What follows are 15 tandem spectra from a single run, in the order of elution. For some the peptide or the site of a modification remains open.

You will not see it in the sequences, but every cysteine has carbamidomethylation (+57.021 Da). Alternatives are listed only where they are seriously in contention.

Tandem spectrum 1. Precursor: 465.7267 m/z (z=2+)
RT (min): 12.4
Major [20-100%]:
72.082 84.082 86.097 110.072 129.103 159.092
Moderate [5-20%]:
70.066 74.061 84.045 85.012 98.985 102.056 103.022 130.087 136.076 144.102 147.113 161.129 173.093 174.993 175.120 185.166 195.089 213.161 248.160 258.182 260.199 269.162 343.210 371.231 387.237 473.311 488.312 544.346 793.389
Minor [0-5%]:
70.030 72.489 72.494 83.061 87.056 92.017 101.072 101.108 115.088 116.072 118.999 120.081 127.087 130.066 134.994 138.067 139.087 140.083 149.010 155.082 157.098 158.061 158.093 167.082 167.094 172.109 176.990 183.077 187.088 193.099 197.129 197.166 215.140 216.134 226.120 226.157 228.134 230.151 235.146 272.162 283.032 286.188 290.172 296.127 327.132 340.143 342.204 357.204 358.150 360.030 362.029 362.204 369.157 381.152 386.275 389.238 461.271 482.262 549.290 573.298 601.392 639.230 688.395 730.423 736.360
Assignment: HGYADTPR[+14.0157], unlikely
Measured neutral mass: 929.439 Da
Peaks accounted for: imm P (70.066) | imm T (74.061) | imm H (110.072) | imm Y (136.076) | a2 (167.094) | y1-NH3 (172.109) | b2 (195.089) | y2-NH3 (269.162) | y2 (286.188) | b3-H2O (340.143) | b3 (358.150) | y3 (387.237) | y5 (573.298) | y6 (736.360) | y7 (793.389)

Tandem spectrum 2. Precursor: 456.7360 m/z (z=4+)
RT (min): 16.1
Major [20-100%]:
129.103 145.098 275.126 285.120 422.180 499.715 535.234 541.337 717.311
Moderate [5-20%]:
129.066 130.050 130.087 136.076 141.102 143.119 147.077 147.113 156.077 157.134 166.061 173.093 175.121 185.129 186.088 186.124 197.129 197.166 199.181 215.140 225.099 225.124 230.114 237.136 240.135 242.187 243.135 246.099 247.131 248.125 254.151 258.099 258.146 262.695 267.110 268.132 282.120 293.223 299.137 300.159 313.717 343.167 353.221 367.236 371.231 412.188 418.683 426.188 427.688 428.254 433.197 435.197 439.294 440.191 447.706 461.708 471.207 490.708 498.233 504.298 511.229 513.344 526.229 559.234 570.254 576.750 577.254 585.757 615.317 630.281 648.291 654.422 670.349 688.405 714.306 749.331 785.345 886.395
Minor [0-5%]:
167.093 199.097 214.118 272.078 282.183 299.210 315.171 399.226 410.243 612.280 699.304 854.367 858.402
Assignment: LKELGITAGSHSAHHHE, confident
Mods: none
Theoretical neutral mass: 1822.9074 Da
Error: +4.1 ppm
Measured neutral mass: 1822.915 Da
Peaks accounted for: y1-H2O (130.050) | internal TAG (230.114) | b2 (242.187) | y2-H2O (267.110) | internal GSH (282.120) | y2 (285.120) | internal ELG (300.159) | b3-H2O (353.221) | b3 (371.231) | internal HHH (412.188) | y7-H2O 2+ (418.683) | y3 (422.180) | y7 2+ (427.688) | internal KELG (428.254) | internal HSAH (433.197) | y8 2+ (471.207) | y9-H2O 2+ (490.708) | y9 2+ (499.715) | a5 (513.344) | y10-H2O 2+ (526.229) | y10 2+ (535.234) | b5 (541.337) | y4 (559.234) | y11-H2O 2+ (576.750) | y11-H2O 2+ isotope (577.254) | y11 2+ (585.757) | y5 (630.281) | b6 (654.422) | y6-H2O (699.304) | y6 (717.311) | y7 (854.367)

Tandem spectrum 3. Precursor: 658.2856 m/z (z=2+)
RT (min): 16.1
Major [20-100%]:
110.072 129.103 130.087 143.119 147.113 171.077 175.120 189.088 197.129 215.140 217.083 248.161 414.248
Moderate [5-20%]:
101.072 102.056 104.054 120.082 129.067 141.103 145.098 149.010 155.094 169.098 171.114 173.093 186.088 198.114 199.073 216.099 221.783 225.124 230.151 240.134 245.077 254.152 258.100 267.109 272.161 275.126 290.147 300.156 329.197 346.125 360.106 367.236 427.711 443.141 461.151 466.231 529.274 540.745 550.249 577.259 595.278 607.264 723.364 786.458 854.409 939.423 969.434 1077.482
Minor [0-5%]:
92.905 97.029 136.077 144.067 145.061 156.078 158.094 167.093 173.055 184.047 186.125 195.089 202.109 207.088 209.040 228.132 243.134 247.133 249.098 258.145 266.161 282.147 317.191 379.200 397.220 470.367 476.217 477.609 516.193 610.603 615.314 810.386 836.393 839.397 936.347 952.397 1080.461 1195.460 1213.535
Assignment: TDEDMKESMTK isolated at M+1, confident
Mods: none
Theoretical neutral mass: 1313.5479 Da
Measured neutral mass: 1314.557 Da (M+1 peak)
Peaks accounted for: imm E (102.056) | imm M (104.054) | y1-H2O (129.103) | y1-NH3 (130.087) | y1 (147.113) | a2 (189.088) | b2-H2O (199.073) | b2 (217.083) | y2-H2O (230.151) | y2 (248.161) | b3 (346.125) | internal DED (360.106) | y3 (379.200) | y7 2+ (427.711) | b4-H2O (443.141) | b4 (461.151) | y4 (466.231) | y8-H2O 2+ (476.217) | y9-H2O 2+ (540.745) | y5-H2O (577.259) | y5 (595.278) | y10 2+ (607.264) | y6 (723.364) | y7-H2O (836.393) | y7 (854.409) | b8 (936.347) | y8-NH3 (952.397) | y8 (969.434) | y9-H2O (1080.461)

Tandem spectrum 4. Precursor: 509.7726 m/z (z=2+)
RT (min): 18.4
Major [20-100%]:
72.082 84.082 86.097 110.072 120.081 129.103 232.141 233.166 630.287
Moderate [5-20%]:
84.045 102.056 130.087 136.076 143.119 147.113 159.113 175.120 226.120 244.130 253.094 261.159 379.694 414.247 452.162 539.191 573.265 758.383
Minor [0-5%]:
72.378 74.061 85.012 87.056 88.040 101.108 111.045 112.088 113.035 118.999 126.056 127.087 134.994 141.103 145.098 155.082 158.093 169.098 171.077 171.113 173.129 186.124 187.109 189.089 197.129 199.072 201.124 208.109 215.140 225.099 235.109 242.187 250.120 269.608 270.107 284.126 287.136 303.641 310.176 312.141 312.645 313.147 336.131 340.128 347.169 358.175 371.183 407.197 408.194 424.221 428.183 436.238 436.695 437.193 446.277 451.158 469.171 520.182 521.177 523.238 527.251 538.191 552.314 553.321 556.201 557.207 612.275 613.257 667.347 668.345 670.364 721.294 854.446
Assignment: FLKGPEDGR, confident
Mods: none
Theoretical neutral mass: 1017.5243 Da
Error: +6.2 ppm
Protein's organism: Kuenenia stuttgartiensis
Measured neutral mass: 1017.531 Da
Peaks accounted for: imm E-H2O (84.045) | imm K-NH3 (84.082) | imm L/I (86.097) | imm D (88.040) | imm K (101.108) | imm E (102.056) | imm R-NH3 (112.088) | imm F (120.081) | y1-NH3 (158.093) | y1 (175.120) | y2 (232.141) | a2 (233.166) | b2 (261.159) | internal GPE (284.126) | y5 2+ (287.136) | y3 (347.169) | y7-NH3 2+ (371.183) | y7 2+ (379.694) | y8 2+ (436.238) | b4 (446.277) | y5 (573.265) | y6-H2O (612.275) | y6-NH3 (613.257) | y6 (630.287) | y7 (758.383) | y8-NH3 (854.446)

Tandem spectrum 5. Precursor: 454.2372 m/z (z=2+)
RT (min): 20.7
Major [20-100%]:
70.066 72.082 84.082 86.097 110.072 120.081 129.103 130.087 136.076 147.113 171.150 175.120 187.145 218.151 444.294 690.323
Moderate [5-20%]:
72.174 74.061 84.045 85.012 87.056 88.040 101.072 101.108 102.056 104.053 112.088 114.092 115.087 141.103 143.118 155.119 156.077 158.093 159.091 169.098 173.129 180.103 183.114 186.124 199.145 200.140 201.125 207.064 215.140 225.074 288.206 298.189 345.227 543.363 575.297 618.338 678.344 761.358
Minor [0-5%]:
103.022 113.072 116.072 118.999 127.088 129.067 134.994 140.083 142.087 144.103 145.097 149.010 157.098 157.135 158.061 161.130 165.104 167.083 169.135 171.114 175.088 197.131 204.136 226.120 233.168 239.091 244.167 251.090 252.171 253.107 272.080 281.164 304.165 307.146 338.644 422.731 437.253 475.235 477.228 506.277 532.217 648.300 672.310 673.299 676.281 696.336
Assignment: [+27.9949]-IRYNDAK, likely
Measured neutral mass: 906.460 Da
Peaks accounted for: imm K-NH3 (84.082) | imm L/I (86.097) | imm N (87.056) | imm D (88.040) | imm K (101.108) | imm R-NH3 (112.088) | a1 (114.092) | y1-H2O (129.103) | y1-NH3 (130.087) | imm Y (136.076) | b1 (142.087) | y1 (147.113) | y2-H2O (200.140) | y2-NH3 (201.125) | y2 (218.151) | b2-NH3 (281.164) | b2 (298.189) | b4 (575.297) | b5-H2O (672.310) | b5-NH3 (673.299) | b5 (690.323) | b6 (761.358)

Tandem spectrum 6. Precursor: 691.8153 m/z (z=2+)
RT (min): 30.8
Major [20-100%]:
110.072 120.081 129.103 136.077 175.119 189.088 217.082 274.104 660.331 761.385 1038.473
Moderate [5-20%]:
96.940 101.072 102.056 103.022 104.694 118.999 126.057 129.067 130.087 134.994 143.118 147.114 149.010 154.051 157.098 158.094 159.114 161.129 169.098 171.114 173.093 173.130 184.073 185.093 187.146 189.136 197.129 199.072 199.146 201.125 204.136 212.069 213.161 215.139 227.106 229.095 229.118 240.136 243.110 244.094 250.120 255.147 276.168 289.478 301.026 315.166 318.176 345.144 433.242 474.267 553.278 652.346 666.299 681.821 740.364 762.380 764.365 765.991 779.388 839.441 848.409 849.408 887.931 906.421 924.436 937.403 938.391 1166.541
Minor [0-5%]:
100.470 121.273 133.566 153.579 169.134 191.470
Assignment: SEGANYTGEGVE[+14.0157]R, likely or SEGANYTGEGVER[+14.0157], unlikely
Localization is not certain.
Measured neutral mass: 1381.616 Da
Peaks accounted for (first sequence): imm E (102.056) | imm Y (136.077) | y1-NH3 (158.094) | y1 (175.119) | a2 (189.088) | b2-H2O (199.072) | b2 (217.082) | internal GAN (243.110) | internal GEG (244.094) | b3 (274.104) | y2 (318.176) | b4 (345.144) | y4 (474.267) | y6 (660.331) | y7 (761.385) | y8-H2O (906.421) | y8 (924.436) | y9 (1038.473) | y11 (1166.541)

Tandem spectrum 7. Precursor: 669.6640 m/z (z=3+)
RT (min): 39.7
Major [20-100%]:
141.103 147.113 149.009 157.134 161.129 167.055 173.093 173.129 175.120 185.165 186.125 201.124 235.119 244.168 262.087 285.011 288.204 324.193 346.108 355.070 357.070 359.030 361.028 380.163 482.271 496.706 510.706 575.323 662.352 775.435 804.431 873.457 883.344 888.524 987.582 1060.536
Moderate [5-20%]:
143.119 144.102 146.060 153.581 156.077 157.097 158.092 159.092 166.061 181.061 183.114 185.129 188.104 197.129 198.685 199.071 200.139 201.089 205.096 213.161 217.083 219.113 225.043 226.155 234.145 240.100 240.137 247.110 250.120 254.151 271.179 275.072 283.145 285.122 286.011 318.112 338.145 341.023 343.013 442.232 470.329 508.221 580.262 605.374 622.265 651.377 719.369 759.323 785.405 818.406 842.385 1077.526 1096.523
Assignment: TCPHDSANHVILSGTE[+14.0157]VR, unlikely
Measured neutral mass: 2005.970 Da
Peaks accounted for: y1-NH3 (158.092) | y1 (175.120) | b2 (262.087) | internal PHDSA (508.221) | b9 2+ (510.706) | y5 (575.323) | internal PHDSAN (622.265) | y6 (662.352) | y7 (775.435) | y16 2+ (873.457) | b8 (883.344) | y8 (888.524) | y9 (987.582)

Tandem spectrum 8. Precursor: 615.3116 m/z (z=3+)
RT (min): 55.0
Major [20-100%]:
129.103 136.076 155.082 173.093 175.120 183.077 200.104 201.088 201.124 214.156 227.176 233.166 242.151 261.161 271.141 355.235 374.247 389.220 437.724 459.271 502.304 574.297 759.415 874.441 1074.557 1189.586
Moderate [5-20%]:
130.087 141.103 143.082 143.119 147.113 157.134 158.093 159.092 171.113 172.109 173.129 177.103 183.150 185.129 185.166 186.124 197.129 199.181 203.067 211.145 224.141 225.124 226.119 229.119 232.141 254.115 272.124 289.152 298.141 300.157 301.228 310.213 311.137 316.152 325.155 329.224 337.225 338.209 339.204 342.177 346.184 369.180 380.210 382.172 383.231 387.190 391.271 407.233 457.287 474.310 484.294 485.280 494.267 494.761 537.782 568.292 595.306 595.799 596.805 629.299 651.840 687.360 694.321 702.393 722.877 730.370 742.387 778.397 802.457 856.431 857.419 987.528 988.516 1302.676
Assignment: AEAQAALDSLN[+0.9840]GKDLNGR, confident
Mods: deamidation on N11
Theoretical neutral mass: 1842.9072 Da
Error: +3.1 ppm
Protein's organism: Kuenenia stuttgartiensis
Measured neutral mass: 1842.913 Da
Peaks accounted for: y1-NH3 (158.093) | a2 (173.093) | y1 (175.120) | b2-H2O (183.077) | b2 (201.088) | y2 (232.141) | b3-H2O (254.115) | internal AQA (271.141) | b3 (272.124) | internal LDS-H2O (298.141) | internal ALD (300.157) | internal LDS (316.152) | internal AQAA (342.177) | y3 (346.184) | y7 2+ (380.210) | b4-H2O (382.172) | internal ALDS (387.190) | y8 2+ (437.724) | y4 (459.271) | y9 2+ (494.267) | y10 2+ (537.782) | y5 (574.297) | y12 2+ (651.840) | y13 2+ (687.360) | y6 (702.393) | y14 2+ (722.877) | y7-NH3 (742.387) | y7 (759.415) | y15-NH3 2+ (778.397) | y8-H2O (856.431) | y8-NH3 (857.419) | y8 (874.441) | y9 (987.528) | y10 (1074.557) | y11 (1189.586) | y12 (1302.676)

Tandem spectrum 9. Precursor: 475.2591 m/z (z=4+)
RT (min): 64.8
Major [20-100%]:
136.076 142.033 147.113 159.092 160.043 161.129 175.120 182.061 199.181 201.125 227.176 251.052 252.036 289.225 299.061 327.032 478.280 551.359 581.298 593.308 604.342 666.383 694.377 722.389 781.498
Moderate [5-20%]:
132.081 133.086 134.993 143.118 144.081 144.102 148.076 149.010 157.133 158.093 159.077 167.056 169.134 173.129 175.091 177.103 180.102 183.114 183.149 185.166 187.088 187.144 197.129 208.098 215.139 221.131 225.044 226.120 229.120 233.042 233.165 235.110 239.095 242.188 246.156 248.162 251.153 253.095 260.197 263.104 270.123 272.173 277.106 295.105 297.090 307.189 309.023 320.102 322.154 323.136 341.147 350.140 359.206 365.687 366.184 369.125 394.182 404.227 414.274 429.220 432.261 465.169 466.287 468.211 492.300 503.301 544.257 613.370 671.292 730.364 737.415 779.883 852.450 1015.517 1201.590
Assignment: ILIDNKWYDADYVKK[+14.0157], possible or ILIDNKWYDADYVK[+14.0157]K, possible
Localization is not certain.
Protein's organism: Kuenenia stuttgartiensis
Measured neutral mass: 1897.007 Da
Peaks accounted for (first sequence): imm Y (136.076) | y1-H2O (143.118) | y1-NH3 (144.102) | imm W (159.092) | y1 (161.129) | a2 (199.181) | b2 (227.176) | y2 (289.225) | internal DNKW (544.257) | y4 (551.359) | b9 2+ (581.298) | y5 (666.383) | y6 (737.415) | y12 2+ (779.883) | y7 (852.450) | y8 (1015.517) | y9 (1201.590)

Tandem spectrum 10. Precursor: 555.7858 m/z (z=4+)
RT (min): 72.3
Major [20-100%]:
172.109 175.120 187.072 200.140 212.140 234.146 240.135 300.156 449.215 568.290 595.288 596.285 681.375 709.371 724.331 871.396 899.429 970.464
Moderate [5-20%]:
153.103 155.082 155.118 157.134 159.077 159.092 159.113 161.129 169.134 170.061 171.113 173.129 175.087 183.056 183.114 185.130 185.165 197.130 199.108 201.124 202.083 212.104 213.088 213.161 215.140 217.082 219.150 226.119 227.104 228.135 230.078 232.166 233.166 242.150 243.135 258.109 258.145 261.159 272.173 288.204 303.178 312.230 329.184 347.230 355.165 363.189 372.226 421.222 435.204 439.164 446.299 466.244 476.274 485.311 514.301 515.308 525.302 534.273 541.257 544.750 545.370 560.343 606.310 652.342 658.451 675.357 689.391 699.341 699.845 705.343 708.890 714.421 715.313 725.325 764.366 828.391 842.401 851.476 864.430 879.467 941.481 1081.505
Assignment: RYEFIIGELQAGHNDISEK isolated at M+1, confident
Mods: none
Theoretical neutral mass: 2218.1018 Da
Protein's organism: Kuenenia stuttgartiensis
Measured neutral mass: 2219.114 Da (M+1 peak)
Peaks accounted for: y2-H2O (258.145) | internal IGE (300.156) | y3 (363.189) | a3 (421.222) | b3 (449.215) | y4 (476.274) | y10-NH3 2+ (541.257) | a4 (568.290) | b4 (596.285) | y11 2+ (606.310) | b11-NH3 2+ (652.342) | a5 (681.375) | y13 2+ (699.341) | y13 2+ isotope (699.845) | y6 (705.343) | b5 (709.371) | y7 (842.401) | a7 (851.476) | b7 (879.467) | y8 (899.429) | y17-H2O 2+ (941.481) | y9 (970.464) | y10-NH3 (1081.505)

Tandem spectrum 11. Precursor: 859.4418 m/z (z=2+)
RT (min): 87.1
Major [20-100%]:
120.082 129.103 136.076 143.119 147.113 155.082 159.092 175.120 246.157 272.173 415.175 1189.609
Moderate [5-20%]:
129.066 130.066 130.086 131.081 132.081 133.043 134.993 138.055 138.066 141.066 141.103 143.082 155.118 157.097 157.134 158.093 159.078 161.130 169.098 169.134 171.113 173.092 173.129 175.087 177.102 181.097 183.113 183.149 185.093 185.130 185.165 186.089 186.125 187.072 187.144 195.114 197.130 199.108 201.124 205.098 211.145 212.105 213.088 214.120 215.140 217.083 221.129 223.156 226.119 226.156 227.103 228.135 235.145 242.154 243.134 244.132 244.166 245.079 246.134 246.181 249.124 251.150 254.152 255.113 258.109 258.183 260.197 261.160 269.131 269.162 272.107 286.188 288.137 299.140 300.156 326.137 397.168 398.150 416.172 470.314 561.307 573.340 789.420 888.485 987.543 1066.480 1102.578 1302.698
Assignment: YNHLSDVVTDVLDAR isolated at M+1, confident
Mods: none
Theoretical neutral mass: 1715.8479 Da
Protein's organism: Kuenenia stuttgartiensis
Measured neutral mass: 1716.869 Da (M+1 peak)
Peaks accounted for: imm Y (136.076) | y1-NH3 (158.093) | y1 (175.120) | y2 (246.157) | internal LDA (300.156) | b3-H2O (397.168) | b3-NH3 (398.150) | b3 (415.175) | y5 (573.340) | y7 (789.420) | y8 (888.485) | y9 (987.543) | y10 (1102.578) | y11 (1189.609) | y12 (1302.698)

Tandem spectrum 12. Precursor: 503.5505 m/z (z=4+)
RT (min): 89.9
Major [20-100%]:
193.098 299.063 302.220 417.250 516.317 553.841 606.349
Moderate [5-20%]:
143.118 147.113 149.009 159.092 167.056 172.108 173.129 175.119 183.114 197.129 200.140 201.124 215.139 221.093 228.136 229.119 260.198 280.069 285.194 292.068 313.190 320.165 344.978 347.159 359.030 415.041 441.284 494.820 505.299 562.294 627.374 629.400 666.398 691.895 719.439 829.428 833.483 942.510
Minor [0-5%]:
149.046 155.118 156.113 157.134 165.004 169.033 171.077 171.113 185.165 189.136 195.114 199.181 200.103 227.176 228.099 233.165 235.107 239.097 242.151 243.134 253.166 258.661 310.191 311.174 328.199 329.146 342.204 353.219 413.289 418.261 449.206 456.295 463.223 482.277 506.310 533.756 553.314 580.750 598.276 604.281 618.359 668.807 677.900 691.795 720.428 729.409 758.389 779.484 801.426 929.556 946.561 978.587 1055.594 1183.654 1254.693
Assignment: KAQLLALRPDFEIVDLR[+14.0157], probable
Mods: methylation on R17
Theoretical neutral mass: 2010.1626 Da
Error: +5.1 ppm
Protein's organism: Kuenenia stuttgartiensis
Measured neutral mass: 2010.173 Da
Peaks accounted for: y1-NH3 (172.108) | b2-NH3 (183.114) | y1 (189.136) | b2 (200.140) | y4 2+ (258.661) | y2-NH3 (285.194) | y2 (302.220) | b3-H2O (310.191) | b3-NH3 (311.174) | internal AQL (313.190) | b3 (328.199) | internal EIV (342.204) | a4 (413.289) | y3 (417.250) | b4 (441.284) | internal LRPD (482.277) | y4 (516.317) | b10 2+ (553.841) | b11 2+ (627.374) | y5 (629.400) | b12 2+ (691.895) | y12 2+ (729.409) | y14-H2O 2+ (833.483)

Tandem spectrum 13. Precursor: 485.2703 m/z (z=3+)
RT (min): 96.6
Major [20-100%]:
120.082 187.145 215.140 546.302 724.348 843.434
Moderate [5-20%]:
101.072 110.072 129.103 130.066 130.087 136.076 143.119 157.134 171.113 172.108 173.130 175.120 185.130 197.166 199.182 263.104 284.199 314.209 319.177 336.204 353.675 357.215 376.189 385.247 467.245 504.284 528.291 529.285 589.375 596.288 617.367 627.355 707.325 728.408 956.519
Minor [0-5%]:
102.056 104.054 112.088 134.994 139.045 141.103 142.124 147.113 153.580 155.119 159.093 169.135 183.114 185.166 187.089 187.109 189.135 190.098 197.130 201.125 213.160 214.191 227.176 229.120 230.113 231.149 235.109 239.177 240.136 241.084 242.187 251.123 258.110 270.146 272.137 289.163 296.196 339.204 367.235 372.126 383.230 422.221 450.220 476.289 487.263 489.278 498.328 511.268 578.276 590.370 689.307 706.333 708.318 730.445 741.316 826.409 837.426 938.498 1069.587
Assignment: KLDFIIQEMFR[+14.0157], probable
Mods: methylation on R11
Theoretical neutral mass: 1452.7799 Da
Error: +6.3 ppm
Protein's organism: Kuenenia stuttgartiensis
Measured neutral mass: 1452.789 Da
Peaks accounted for: imm Q (101.072) | imm E (102.056) | imm M (104.054) | imm F (120.082) | y1-NH3 (172.108) | y1 (189.135) | a2 (214.191) | b2 (242.187) | y2-NH3 (319.177) | y2 (336.204) | b3-H2O (339.204) | y5-H2O 2+ (353.675) | b3 (357.215) | internal LDF (376.189) | y3-NH3 (450.220) | y3 (467.245) | a4 (476.289) | b4 (504.284) | y4-H2O (578.276) | a5 (589.375) | y4 (596.288) | b5 (617.367) | y5-H2O (706.333) | y5-NH3 (707.325) | y5 (724.348) | y6 (837.426)

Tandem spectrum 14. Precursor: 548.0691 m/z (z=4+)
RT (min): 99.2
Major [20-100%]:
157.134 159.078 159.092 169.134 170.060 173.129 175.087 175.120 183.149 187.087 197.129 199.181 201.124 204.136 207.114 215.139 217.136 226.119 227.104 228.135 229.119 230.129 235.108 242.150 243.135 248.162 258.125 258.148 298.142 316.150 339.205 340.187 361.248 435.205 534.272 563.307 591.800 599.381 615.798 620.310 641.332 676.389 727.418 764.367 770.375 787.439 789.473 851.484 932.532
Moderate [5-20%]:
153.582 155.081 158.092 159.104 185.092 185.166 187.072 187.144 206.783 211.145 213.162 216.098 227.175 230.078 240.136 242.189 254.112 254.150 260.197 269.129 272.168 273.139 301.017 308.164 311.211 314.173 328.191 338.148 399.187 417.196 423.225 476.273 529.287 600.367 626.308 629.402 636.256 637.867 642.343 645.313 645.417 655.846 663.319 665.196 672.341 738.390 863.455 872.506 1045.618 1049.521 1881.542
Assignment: AWLKDLGKLNYPLLSDITK isolated at M+1, probable
Mods: none
Theoretical neutral mass: 2187.2303 Da
Measured neutral mass: 2188.247 Da (M+1 peak)
Peaks accounted for: imm W (159.092) | a2 (230.129) | y2 (248.162) | b2 (258.125) | internal LSD-H2O (298.142) | internal LSD (316.150) | y3 (361.248) | internal SDIT (417.196) | y4 (476.273) | y5 (563.307) | y6 (676.389) | b6 (727.418) | y7 (789.473)

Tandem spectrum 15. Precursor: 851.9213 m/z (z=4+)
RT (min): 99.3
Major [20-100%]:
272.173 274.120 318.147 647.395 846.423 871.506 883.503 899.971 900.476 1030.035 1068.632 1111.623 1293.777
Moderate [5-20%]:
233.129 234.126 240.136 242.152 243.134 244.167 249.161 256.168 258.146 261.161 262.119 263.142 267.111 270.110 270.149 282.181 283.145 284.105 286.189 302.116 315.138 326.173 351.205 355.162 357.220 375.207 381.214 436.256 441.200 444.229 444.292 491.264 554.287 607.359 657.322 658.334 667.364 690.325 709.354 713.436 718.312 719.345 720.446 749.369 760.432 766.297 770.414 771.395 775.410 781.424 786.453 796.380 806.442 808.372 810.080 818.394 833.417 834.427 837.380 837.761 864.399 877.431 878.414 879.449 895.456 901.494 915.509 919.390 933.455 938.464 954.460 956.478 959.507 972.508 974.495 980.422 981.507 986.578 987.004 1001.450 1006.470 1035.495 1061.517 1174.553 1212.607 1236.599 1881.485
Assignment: LPLDDLNNYDGNPYGMAMDPKGKYLYIGVR isolated at M+2, possible or LPLDDLNNYDGN[+0.9840]PYGMAMDPKGKYLYIGVR isolated at M+1, unlikely
The 1 Da shift has two readings: isotope or deamidation.
Measured neutral mass: 3403.656 Da (M+2 peak)
Peaks accounted for (first sequence): internal PYG (318.147) | internal PLD (326.173) | internal PLDD (441.200) | y4 (444.292) | b5 (554.287) | y5 (607.359) | y11 2+ (647.395) | b6 (667.364) | y6 (720.446) | y13 2+ (770.414) | b7 (781.424) | b8-H2O (877.431) | b8-NH3 (878.414) | y7 (883.503) | b8 (895.456) | y16 2+ (899.971) | y16 2+ isotope (900.476) | y17-H2O 2+ (972.508) | y17 2+ (981.507) | y18 2+ (1030.035) | y9 (1068.632) | y11 (1293.777)

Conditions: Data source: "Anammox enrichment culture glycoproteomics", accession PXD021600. Organisms in this study: Candidatus Kuenenia stuttgartensis and Candidatus Brocadia sapporoensis. Conditions of this sample: material: enrichment culture biomass. Peptides were produced with trypsin as the protease. Setup: Q Exactive, HCD.